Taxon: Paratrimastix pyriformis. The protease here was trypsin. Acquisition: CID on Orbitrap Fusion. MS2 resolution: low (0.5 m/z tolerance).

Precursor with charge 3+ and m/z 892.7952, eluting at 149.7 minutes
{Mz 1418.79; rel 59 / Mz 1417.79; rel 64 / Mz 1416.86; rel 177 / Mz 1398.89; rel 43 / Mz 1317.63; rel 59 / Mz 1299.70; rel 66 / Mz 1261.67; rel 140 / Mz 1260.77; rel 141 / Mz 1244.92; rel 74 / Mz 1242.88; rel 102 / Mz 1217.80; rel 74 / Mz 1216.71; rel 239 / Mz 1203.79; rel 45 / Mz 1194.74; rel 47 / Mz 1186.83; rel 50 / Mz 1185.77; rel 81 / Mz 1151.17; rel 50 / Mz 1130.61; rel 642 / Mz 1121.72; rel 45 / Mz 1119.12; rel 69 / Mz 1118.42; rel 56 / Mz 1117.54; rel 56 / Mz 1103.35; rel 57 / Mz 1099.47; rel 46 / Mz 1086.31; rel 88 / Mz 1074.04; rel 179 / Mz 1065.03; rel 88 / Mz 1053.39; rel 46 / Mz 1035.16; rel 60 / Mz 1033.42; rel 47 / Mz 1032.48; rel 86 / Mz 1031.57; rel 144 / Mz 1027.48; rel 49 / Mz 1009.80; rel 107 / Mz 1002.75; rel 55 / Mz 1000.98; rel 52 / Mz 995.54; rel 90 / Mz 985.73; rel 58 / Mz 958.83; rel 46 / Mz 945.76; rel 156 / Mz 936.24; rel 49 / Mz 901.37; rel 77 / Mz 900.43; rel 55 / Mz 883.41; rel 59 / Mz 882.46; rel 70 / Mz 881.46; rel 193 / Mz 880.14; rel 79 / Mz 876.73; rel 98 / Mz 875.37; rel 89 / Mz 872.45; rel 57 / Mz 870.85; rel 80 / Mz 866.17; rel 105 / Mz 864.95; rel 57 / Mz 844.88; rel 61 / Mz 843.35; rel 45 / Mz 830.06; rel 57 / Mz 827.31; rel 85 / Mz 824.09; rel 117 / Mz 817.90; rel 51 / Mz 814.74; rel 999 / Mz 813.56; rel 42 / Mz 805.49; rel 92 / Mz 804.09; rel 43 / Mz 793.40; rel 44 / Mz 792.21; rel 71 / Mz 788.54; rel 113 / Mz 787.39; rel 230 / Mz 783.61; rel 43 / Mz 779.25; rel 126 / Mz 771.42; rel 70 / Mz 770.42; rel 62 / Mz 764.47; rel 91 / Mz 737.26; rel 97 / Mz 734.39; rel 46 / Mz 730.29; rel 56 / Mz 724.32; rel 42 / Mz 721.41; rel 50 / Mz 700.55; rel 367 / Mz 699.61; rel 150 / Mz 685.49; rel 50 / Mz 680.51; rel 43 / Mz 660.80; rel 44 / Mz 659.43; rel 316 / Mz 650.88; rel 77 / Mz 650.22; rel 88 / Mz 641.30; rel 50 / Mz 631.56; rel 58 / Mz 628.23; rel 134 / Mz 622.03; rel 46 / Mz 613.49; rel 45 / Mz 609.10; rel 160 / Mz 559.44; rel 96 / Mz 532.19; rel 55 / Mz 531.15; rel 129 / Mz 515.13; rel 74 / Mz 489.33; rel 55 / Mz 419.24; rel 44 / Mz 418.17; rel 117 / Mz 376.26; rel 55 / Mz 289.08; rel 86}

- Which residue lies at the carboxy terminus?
  Arginine [R].

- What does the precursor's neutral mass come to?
  The m/z less the proton mass (1.00728), all multiplied by 3, is 2675.364 Da.

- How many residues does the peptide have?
  23 residues long.

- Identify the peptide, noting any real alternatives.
  (tmt)-VDALGESTDVTVGTAMLQQLENR 99%

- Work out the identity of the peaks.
  289.08 y2; 418.17 y3; 419.24 y3 isotope; 531.15 y4; 532.19 y4 isotope; 559.44 b9++; 609.10 b10++; 659.43 y5; 680.51 y12++; 685.49 b5; 737.26 b13++; 779.25 b14-H2O++; 787.39 y6; 788.54 y6 isotope; 814.74 b15-H2O++ or b6; 900.43 y7; 945.76 b17++; 1002.75 b8; 1009.80 b18++; 1031.57 y8; 1032.48 y8 isotope; 1074.04 b19++; 1117.54 b9; 1185.77 b21-H2O++ or y10-H2O; 1194.74 b21++; 1203.79 y10; 1216.71 b10; 1217.80 b10 isotope; 1242.88 b22-H2O++; 1260.77 y11; 1261.67 y11 isotope; 1317.63 b11; 1416.86 b12; 1417.79 b12 isotope

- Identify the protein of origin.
  Nucleolar protein 58 (PAPYR_4660, A0ABQ8URK7), residues 366 to 388.

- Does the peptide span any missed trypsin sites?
  Missed sites: 0.